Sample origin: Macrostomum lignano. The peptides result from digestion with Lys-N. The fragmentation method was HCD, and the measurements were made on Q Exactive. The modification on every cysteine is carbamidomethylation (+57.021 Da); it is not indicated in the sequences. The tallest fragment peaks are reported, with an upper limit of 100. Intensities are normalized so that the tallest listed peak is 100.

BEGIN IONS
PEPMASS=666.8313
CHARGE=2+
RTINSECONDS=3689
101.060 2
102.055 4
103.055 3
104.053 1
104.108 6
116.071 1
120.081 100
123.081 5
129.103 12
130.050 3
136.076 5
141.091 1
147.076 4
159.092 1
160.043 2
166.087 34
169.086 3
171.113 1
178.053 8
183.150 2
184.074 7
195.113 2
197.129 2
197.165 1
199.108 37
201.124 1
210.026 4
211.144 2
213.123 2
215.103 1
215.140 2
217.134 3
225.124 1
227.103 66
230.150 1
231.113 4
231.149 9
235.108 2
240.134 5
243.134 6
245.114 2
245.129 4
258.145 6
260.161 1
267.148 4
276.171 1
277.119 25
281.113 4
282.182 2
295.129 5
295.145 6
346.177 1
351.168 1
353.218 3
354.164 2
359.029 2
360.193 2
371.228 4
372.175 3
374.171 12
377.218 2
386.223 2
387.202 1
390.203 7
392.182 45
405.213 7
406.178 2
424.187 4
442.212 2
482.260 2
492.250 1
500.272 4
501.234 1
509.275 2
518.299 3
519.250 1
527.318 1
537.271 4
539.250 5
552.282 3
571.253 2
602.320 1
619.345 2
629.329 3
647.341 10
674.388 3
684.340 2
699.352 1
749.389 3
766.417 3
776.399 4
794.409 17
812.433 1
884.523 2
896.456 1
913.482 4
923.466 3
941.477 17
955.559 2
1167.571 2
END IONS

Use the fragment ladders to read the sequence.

The precursor, m/z 666.8313 with charge state 2+, has neutral mass 1331.648 Da.

Stepping through the y ions from the C-terminus, beginning from water plus a proton (19.018):
y1 166.087: +147.069 = F
y2 295.129: +129.042 = E
y3 392.182: +97.053 = P
y4 539.250: +147.068 = F
Subtracting the last y ion from MH+: 793.41 = unidentified residues

b ladder (N-terminus first), start = proton (1.007):
b2 258.145: +257.138 = a gap that could be E + K, or R + T
b3 371.228: +113.083 = L/I
b4 500.272: +129.044 = E
b5 647.341: +147.069 = F
b6 794.409: +147.068 = F
b7 941.477: +147.068 = F
b9 1167.571: +226.094 = a gap that could be E + P
Step from the final b ion to the whole peptide (MH+ - H2O): 147.07 = F

Combined: {257.138}LEFFFPEF. These steps give only the mass of each gap. L is written for L/I.

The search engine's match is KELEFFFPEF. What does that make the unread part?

The gap of 257.138 is KE, calculated 257.138.
The whole peptide comes to 1331.644 Da, against 1331.648 measured.

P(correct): 99%
Interpreted peaks: 102.055 (Imm-E); 120.081 (Imm-F); 166.087 (y1); 199.108 (internal PE-CO); 215.140 (internal EL-CO); 217.134 (internal FP-CO); 225.124 (internal EL-H2O); 227.103 (internal PE); 230.150 (a2); 240.134 (b2-H2O); 243.134 (internal EL); 245.129 (internal FP); 258.145 (b2); 267.148 (internal FF-CO); 277.119 (y2-H2O); 295.129 (y2); 295.145 (internal FF); 353.218 (b3-H2O); 354.164 (internal ELE-H2O); 371.228 (b3); 372.175 (internal ELE); 374.171 (y3-H2O); 390.203 (internal LEF); 392.182 (y3); 406.178 (internal EFF-H2O); 424.187 (internal EFF); 442.212 (internal FFF); 482.260 (b4-H2O); 500.272 (b4); 537.271 (internal LEFF); 539.250 (y4); 571.253 (internal EFFF); 619.345 (a5); 629.329 (b5-H2O); 647.341 (b5); 766.417 (a6); 776.399 (b6-H2O); 794.409 (b6); 913.482 (a7); 923.466 (b7-H2O); 941.477 (b7); 1167.571 (b9)